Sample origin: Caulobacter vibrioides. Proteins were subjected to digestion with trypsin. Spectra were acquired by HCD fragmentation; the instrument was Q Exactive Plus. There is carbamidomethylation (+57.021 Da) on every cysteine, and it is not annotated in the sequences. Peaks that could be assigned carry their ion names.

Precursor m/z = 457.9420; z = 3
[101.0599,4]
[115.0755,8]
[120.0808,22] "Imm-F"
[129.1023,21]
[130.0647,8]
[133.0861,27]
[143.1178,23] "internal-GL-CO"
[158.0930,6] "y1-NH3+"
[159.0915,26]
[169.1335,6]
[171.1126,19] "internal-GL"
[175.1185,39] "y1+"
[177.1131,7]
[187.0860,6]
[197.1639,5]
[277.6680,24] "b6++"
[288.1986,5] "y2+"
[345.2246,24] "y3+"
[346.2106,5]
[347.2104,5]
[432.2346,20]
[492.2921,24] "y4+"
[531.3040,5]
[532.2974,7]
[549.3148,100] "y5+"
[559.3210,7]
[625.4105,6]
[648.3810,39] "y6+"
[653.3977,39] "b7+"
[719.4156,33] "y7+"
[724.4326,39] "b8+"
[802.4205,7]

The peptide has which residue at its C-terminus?
Arginine, written R.

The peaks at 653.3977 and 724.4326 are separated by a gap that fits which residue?
Gap: 71.0349 | Match: alanine (A) | Residue mass: 71.0371

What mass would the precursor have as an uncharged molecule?
Mass (neutral) 1370.804 Da, computed as (m/z − 1.00728) × 3.

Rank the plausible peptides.
1) KASGLPVAVGFGIR (99%)

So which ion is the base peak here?
m/z 549.3148 is identified as y5+, representing the last 5 residues (GFGIR), charge 1+.

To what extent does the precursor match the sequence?
Theory gives m/z 457.9417; the error is then +0.5 ppm.

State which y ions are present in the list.
y1, y2, y3, y4, y5, y6 and y7.